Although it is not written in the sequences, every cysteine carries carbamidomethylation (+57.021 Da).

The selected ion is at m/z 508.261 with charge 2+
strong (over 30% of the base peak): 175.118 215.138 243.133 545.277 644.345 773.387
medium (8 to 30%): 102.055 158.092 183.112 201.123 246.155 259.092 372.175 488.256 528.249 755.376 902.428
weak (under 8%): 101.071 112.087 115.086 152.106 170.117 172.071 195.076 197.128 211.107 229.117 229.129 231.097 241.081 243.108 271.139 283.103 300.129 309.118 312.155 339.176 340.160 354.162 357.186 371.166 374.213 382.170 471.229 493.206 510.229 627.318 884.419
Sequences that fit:
1. LEEVGNQAR [99%]
Modifications: none
Elemental formula: C41H70N14O16
Share of listed intensity explained: 92%
Bond coverage: 8 of 8
Order not fixed by the main ion series: none
Peak labels: {"101.071": "Imm-Q", "102.055": "Imm-E", "112.087": "Imm-R-17", "158.092": "y1-17", "172.071": "int. GN", "175.118": "y1", "201.123": "int. EV-28", "211.107": "int. EV-18", "215.138": "a2", "229.117": "int. EV", "229.129": "y2-17", "231.097": "int. EE-28", "241.081": "int. EE-18", "243.108": "int. NQ", "243.133": "b2", "246.155": "y2", "259.092": "int. EE", "271.139": "int. VGN", "300.129": "int. GNQ", "354.162": "b3-18", "357.186": "y3-17", "371.166": "int. GNQA", "372.175": "b3", "374.213": "y3", "471.229": "y4-17", "488.256": "y4", "528.249": "y5-17", "545.277": "y5", "627.318": "y6-17", "644.345": "y6", "755.376": "y7-18", "773.387": "y7", "884.419": "y8-18", "902.428": "y8"}

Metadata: Source species: Rattus norvegicus. Experimental condition: method: nanoLC-MS/MS, data-dependent acquisition, label-free. Proteolysis was carried out with trypsin.